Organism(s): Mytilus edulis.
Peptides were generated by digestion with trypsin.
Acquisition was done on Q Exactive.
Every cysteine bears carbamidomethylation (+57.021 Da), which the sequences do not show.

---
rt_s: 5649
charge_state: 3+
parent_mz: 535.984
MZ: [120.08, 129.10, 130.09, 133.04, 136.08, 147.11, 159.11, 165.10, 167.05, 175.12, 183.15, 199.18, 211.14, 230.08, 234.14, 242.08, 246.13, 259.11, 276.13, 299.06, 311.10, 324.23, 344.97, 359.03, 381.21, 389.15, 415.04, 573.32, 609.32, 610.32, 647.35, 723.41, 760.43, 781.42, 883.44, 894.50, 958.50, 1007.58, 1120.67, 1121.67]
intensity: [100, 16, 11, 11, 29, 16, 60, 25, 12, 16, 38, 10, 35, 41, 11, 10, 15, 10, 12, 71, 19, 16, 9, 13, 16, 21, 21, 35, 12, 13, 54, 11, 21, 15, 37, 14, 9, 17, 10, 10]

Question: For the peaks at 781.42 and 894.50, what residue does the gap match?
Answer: The residue mass of leucine or isoleucine (L/I) is 113.08, which matches the gap of 113.08.

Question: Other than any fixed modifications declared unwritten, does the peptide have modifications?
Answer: None.

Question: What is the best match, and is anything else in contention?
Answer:
1. FQPIIILAHPDTIK, 99%

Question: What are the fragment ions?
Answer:
immonium F	120.08
y5	573.32
y9	1007.58
int PII	324.23
y1-H2O	129.10
y1	147.11
y7	781.42
y8	894.50
b2	276.13
y1-NH3	130.09
y10 isotope	1121.67
y10	1120.67
b2-NH3	259.11

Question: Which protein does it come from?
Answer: CYP4B1 (MEDL_1267, A0A8S3PP86), residues 85 to 98.

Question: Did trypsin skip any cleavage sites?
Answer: None.

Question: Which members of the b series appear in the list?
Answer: b2.

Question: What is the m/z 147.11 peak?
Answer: The ion y1 accounts for m/z 147.11: the last residue (K), charge 1+.